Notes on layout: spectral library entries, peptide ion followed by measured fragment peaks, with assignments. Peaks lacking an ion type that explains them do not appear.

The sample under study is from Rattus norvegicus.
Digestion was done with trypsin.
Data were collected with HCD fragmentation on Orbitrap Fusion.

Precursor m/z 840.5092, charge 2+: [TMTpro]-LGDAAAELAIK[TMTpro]
201.087,38 (int(AE))
305.214,411 (cleaved tag)
314.171,33 (int(AEL))
385.208,48 (int(AAEL))
390.303,224 (a1)
418.298,535 (b1)
451.320,999 (y1)
475.320,105 (b2)
564.404,411 (y2)
590.347,664 (b3)
635.441,391 (y3)
661.384,285 (b4)
704.426,50 (a5)
732.421,391 (b5)
748.525,233 (y4)
803.458,285 (b6)
831.508,28 (precursor-H2O++)
877.567,106 (y5)
904.505,61 (a7)
932.500,579 (b7)
948.604,126 (y6)
1017.590,30 (a8)
1019.641,72 (y7)
1045.585,319 (b8)
1090.678,131 (y8)
1116.621,371 (b9)
1229.707,131 (b10)
1262.727,76 (y10)
Confidence: 99%

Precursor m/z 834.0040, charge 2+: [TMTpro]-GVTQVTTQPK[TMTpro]
230.113,47 (int(TQ))
305.214,211 (cleaved tag)
362.236,160 (b1)
433.309,97 (a2)
451.320,297 (y1)
461.304,204 (b2)
548.372,999 (y2)
562.352,167 (b3)
658.420,48 (y3-H2O)
659.404,97 (y3-NH3)
662.415,48 (a4)
672.401,47 (b4-H2O)
676.430,49 (y3)
690.410,305 (b4)
761.483,72 (a5)
777.478,160 (y4)
789.478,254 (b5)
825.492,42 (precursor-NH3++)
878.525,146 (y5)
890.525,147 (b6)
973.563,53 (b7-H2O)
977.594,65 (y6)
991.575,92 (b7)
1101.620,86 (b8-H2O)
1119.631,171 (b8)
Confidence: 99%

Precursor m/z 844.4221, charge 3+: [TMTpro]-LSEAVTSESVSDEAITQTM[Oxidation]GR
175.119,77 (y1)
232.140,59 (y2)
286.103,156 (int(SES-H2O))
304.114,51 (int(SES))
305.214,154 (cleaved tag)
332.109,62 (int(SDE))
403.146,62 (int(SDEA))
416.225,76 (y4-CH4SO)
418.298,170 (b1)
505.330,72 (b2)
544.283,82 (y5-CH4SO)
634.372,398 (b3)
645.331,309 (y6-CH4SO)
677.415,58 (a4)
705.410,999 (b4)
758.415,141 (y7-CH4SO)
776.483,53 (a5)
804.478,568 (b5)
829.452,169 (y8-CH4SO)
887.515,55 (b6-H2O)
905.525,237 (b6)
958.495,135 (y9-CH4SO)
974.547,58 (b7-H2O)
1073.521,122 (y10-CH4SO)
1121.600,61 (b8)
1160.553,330 (y11-CH4SO)
1190.620,109 (b9-H2O)
1208.632,44 (b9)
1259.622,65 (y12-CH4SO)
1346.653,89 (y13-CH4SO)
Confidence: 99%

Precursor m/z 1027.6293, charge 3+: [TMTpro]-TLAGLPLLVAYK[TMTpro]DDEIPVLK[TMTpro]
183.149,110 (int(LP-CO))
211.144,88 (int(LP))
305.214,388 (cleaved tag)
324.228,143 (int(LPL))
406.262,545 (b1)
451.320,828 (y1)
491.352,71 (a2)
519.346,289 (b2)
564.404,390 (y2)
590.383,277 (b3)
647.405,675 (b4)
663.471,92 (y3)
732.494,320 (a5)
760.488,987 (b5)
760.525,999 (y4)
873.608,99 (y5)
925.094,71 (b12++)
970.625,228 (b7)
1002.652,90 (y6)
1040.119,87 (b14++)
1040.622,159 (b14++ iso1)
1083.709,196 (b8)
1104.641,144 (b15++)
1105.143,287 (b15++ iso1)
1161.188,139 (b16++)
1182.776,72 (b9)
1183.783,105 (b9 iso1)
1232.708,64 (y8)
Confidence: 99%

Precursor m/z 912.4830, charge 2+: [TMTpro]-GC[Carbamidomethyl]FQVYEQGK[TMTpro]
305.214,428 (cleaved tag)
334.241,44 (a1)
362.236,286 (b1)
436.165,65 (int(C[Carbamidomethyl]FQ))
451.319,411 (y1)
494.271,151 (a2)
508.341,571 (y2)
522.266,385 (b2)
618.388,64 (y3-H2O)
619.373,155 (y3-NH3)
636.399,364 (y3)
641.339,264 (a3)
669.334,253 (b3)
765.442,288 (y4)
769.398,214 (a4)
797.393,999 (b4)
868.466,220 (a5)
896.461,664 (b5)
903.971,97 (precursor-NH3++)
928.504,499 (y5)
1027.573,235 (y6)
1031.529,81 (a6)
1059.523,311 (b6)
1155.633,46 (y7)
1160.570,44 (a7)
1188.565,272 (b7)
1302.699,53 (y8)
1316.621,151 (b8)
Confidence: 99%